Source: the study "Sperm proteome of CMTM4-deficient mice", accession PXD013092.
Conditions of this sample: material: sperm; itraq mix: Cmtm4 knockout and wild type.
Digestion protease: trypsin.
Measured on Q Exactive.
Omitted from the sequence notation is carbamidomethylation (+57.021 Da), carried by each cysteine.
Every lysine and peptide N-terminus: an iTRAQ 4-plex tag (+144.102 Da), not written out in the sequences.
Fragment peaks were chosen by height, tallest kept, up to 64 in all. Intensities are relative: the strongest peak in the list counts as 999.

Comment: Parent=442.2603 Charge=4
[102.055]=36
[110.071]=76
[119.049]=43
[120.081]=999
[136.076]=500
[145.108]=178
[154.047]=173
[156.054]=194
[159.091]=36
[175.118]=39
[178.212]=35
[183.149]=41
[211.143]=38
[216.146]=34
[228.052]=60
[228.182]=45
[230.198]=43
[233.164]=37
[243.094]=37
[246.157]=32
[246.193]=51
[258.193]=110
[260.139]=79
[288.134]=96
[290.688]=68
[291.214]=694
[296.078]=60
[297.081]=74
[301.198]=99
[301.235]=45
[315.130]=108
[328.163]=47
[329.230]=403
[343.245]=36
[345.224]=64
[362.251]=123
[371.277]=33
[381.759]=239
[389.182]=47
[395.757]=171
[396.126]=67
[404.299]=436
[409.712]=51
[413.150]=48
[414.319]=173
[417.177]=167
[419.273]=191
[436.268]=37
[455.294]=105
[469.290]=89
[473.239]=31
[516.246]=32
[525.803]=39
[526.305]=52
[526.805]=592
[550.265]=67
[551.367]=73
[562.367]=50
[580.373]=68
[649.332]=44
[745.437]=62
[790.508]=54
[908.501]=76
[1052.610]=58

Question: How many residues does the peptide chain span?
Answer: 10 residues.

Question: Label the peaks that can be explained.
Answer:
120.081 → Imm-F
136.076 → Imm-Y
145.108 → whole tag
183.149 → int(PL-CO)
211.143 → int(PL)
290.688 → b2(2+)
291.214 → y1
395.757 → b4(2+)
404.299 → y2
469.290 → b5(2+)
473.239 → int(PLFD)
526.805 → b6(2+)
551.367 → y3
580.373 → b2
790.508 → b4
1052.610 → b6

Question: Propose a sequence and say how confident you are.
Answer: YKPLFDYFIK
Match probability: 99%
Competing matches: none

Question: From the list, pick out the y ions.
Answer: y1, y2 and y3.

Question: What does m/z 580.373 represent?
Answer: That peak, m/z 580.373, is b2: the first 2 residues (YK), charge 1+.

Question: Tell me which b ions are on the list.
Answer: b2, b4, b5 and b6.

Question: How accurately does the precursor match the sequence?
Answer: The error is -3.3 ppm, given a calculated m/z of 442.2618.